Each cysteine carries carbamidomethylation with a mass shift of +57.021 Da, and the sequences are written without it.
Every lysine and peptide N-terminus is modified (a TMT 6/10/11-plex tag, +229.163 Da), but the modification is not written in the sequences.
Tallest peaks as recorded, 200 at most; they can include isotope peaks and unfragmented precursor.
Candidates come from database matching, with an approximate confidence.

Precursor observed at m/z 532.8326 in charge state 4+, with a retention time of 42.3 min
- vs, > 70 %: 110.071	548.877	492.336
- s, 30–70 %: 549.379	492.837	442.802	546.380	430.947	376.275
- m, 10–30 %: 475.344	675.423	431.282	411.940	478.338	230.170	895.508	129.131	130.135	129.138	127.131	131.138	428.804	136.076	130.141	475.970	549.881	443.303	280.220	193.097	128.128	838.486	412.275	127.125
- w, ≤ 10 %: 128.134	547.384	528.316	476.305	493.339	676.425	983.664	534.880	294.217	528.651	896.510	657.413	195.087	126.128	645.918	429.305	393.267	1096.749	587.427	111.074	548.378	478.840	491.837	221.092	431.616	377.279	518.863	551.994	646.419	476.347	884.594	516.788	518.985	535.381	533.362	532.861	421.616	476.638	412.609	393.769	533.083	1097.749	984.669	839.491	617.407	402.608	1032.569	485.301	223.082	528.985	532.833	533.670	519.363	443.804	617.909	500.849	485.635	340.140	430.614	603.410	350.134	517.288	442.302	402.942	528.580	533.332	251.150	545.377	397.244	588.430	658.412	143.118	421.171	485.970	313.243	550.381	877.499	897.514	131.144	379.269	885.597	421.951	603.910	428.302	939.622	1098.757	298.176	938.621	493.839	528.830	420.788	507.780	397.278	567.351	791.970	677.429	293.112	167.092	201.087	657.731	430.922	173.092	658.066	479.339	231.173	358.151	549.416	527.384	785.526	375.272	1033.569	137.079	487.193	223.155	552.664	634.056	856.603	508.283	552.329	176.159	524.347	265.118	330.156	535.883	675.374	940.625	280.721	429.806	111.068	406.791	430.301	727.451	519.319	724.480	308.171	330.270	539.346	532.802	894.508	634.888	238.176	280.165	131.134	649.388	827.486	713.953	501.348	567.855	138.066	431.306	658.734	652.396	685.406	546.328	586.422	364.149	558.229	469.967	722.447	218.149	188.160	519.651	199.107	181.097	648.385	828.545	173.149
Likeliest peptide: KPTVVLHGYEAVK
Confidence in the match: high, 99%
Modifications: only the fixed ones
Molecular formula: C91[13C]12H169N20[15N]3O24
Theoretical neutral mass: 2127.3024 Da
Error: -0.5 ppm
Share of listed intensity explained: 84%
Bond coverage: 11 of 12
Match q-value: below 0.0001
Observed mass: 2127.301 Da
Peaks accounted for: 110.07 imm(H), 111.07 imm(H) iso1, 126.13 tag reporter, 127.13 tag reporter, 127.13 tag reporter, 128.13 tag reporter, 128.13 tag reporter, 129.13 tag reporter, 129.14 tag reporter, 130.14 tag reporter, 130.14 tag reporter, 131.13 tag reporter, 131.14 tag reporter, 131.14 tag reporter, 136.08 imm(Y), 137.08 imm(Y) iso1, 167.09 internal HG-28, 173.09 internal EA-28, 181.10 internal PT-18, 193.10 internal GY-28, 195.09 internal HG, 199.11 internal PT, 201.09 internal EA, 221.09 internal GY, 223.16 internal LH-28, 230.17 whole tag, 231.17 whole tag iso1, 238.18 y2^2, 251.15 internal LH, 265.12 internal YE-28, 280.17 internal PTV-18, 293.11 internal YE, 294.22 b1^2, 298.18 internal PTV, 308.17 internal LHG, 350.13 internal GYE, 358.15 internal HGY, 364.15 internal YEA, 376.28 y1, 377.28 y1 iso1, 393.27 b3^2, 393.77 b3^2 iso1, 397.24 internal PTVV, 411.94 b7^3, 412.28 b7^3 iso1, 412.61 b7^3 iso2, 421.17 internal GYEA, 430.95 b8^3, 431.28 b8^3 iso1, 431.62 b8^3 iso2, 442.80 b4^2, 443.30 b4^2 iso1, 443.80 b4^2 iso2, 475.34 y2, 476.35 y2 iso1, 485.30 b9^3, 485.64 b9^3 iso1, 485.97 b9^3 iso2, 487.19 internal HGYE, 492.34 b5^2, 492.84 b5^2 iso1, 493.34 b5^2 iso2, 493.84 b5^2 iso3, 507.78 y7-18^2, 508.28 y7-18^2 iso1, 516.79 y7^2, 517.29 y7^2 iso1, 528.32 b10^3, 528.58 precursor-17^4, 528.65 b10^3 iso1, 528.83 precursor-17^4 iso1, 528.99 b10^3 iso2, 532.83 precursor^4, 533.08 precursor^4 iso1, 533.33 precursor^4 iso2, 546.38 y3, 547.38 y3 iso1, 548.88 b6^2, 549.38 b6^2 iso1, 549.88 b6^2 iso2, 550.38 b6^2 iso3, 551.99 b11^3, 552.33 b11^3 iso1, 552.66 b11^3 iso2, 587.43 b1, 588.43 b1 iso1, 617.41 b7^2, 617.91 b7^2 iso1, 645.92 b8^2, 646.42 b8^2 iso1, 657.41 y4-18, 658.41 y4-18 iso1, 675.42 y4, 676.43 y4 iso1, 677.43 y4 iso2, 727.45 b9^2, 785.53 b3, 791.97 b10^2, 827.49 b11^2, 838.49 y5, 839.49 y5 iso1, 856.60 a4, 877.50 y6-18, 884.59 b4, 885.60 b4 iso1, 895.51 y6, 896.51 y6 iso1, 897.51 y6 iso2, 983.66 b5, 984.67 b5 iso1, 1032.57 y7, 1033.57 y7 iso1, 1096.75 b6, 1097.75 b6 iso1, 1098.76 b6 iso2

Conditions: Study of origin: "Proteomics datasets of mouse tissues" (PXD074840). organism=Mus musculus. Experimental condition: strain: C57BL/6N; sex: male and female mixed in TMT set. Cleaved with trypsin. Which instrument and fragmentation? Orbitrap Exploris 240 and HCD.